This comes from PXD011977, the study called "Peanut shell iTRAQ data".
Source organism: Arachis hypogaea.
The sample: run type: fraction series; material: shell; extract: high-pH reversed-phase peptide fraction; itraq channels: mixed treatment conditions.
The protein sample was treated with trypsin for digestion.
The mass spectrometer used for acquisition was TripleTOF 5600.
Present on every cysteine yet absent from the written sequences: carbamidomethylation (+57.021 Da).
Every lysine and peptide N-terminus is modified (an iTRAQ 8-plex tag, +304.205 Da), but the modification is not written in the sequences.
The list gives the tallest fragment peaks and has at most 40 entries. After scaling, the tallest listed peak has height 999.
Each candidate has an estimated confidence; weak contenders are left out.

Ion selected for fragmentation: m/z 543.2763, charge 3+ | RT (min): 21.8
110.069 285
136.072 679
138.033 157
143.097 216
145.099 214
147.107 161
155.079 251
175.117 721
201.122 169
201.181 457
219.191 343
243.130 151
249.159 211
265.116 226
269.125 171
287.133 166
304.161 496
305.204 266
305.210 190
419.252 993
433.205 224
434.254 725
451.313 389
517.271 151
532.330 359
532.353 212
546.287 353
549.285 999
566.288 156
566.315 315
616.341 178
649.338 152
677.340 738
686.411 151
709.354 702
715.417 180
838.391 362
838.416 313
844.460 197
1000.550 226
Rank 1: EDQLEYLEER
Certainty: 99%
PTMs: only the fixed ones
Chemical formula: C63[13C]7H110N17[15N]O26
Calculated mass: 1626.8044 Da
Bond coverage: 9 of 9
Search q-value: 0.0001
Precursor neutral mass: 1626.807 Da
Fragment annotation:
ion	m/z
b2	549.285
b3	677.340
b1	434.254
y1	175.117
y5	709.354
y2	304.161
y6	838.391
y4	546.287
y3	433.205
whole tag	305.210
y2-17	287.133
a3	649.338